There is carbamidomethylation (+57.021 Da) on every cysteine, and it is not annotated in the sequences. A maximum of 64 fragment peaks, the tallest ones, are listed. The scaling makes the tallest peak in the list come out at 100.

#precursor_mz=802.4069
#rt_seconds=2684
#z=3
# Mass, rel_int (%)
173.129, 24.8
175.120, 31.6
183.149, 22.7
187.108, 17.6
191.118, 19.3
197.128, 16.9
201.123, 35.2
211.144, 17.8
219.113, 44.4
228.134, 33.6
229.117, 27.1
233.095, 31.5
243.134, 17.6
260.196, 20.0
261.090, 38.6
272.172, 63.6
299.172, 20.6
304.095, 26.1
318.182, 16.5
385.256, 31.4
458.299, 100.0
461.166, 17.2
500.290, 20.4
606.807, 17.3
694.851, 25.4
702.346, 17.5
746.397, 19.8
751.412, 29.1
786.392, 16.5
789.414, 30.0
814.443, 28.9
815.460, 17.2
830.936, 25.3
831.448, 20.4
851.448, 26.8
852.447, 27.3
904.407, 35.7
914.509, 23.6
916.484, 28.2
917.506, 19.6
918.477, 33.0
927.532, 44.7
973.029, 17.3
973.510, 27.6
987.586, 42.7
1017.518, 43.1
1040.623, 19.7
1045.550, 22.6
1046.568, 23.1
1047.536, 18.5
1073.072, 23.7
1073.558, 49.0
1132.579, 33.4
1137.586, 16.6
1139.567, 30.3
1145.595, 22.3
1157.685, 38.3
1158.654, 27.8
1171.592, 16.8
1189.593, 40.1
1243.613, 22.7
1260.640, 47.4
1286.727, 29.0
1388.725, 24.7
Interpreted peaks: 260.196 (y2 +LK); 918.477 (y8); 1132.579 (y10 +DV); 1260.640 (y11 +Q); 1388.725 (y12 +K); 751.412 (y13 2+ +L); 852.447 (y15 2+ +SD); 973.510 (y17 2+ +EI); 1073.558 (y19 2+ +EA); 702.346 (b6); 904.407 (b8 +SD); 1145.595 (b10 +LK); 694.851 (b12 2+ +QD); 1243.613 (y11-NH3)
Suggested sequence: KMEAEISDLKQDVEDLETALK (high, 99%)
Modified residues: none
Molecular formula: C102H173N25O39S
Share of listed intensity explained: 23%
Bonds covered: 10 of 20
Order taken from the database: K1-M2, E3-A4, E5-I6, S7-D8, E14-A19, L20-K21

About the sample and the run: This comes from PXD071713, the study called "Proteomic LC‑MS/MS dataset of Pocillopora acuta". Sample origin: Pocillopora acuta. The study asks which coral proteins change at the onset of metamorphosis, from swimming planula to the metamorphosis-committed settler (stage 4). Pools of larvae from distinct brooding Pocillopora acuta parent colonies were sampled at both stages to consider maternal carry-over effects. Experimental condition: material: whole larvae (pool of 10); time: stage 4 settler. Proteins were subjected to digestion with trypsin. The peptide ions were fragmented by HCD; the mass spectrometer was Q Exactive HF.